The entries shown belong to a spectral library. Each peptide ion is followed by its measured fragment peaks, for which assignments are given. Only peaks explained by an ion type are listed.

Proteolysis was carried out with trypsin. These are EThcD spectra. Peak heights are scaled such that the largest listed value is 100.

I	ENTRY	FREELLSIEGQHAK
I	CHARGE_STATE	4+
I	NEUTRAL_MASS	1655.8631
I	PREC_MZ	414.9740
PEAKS
147.113|14 y1,
290.487|11 y8^3,
321.203|28 c2,
328.182|14 y9^3,
338.176|20 b5^2,
339.190|12 z3,
394.718|16 b6^2,
410.469|19 parent-H2O^4,
410.721|22 parent-H2O^4 iso1,
427.217|14 z8^2,
435.227|100 y8^2,
450.246|18 c3,
467.248|14 z4,
491.769|34 y9^2,
498.599|13 z13^3,
562.260|11 b4,
567.811|22 c9^2,
579.287|18 c4,
596.321|37 c10^2,
604.823|21 z11^2,
653.311|18 z6,
660.350|41 c11^2,
675.346|43 b5,
677.352|14 y12^2,
692.373|16 c5,
728.876|13 c12^2,
729.381|16 c12^2 iso1,
1005.571|12 c8
Certainty: near certain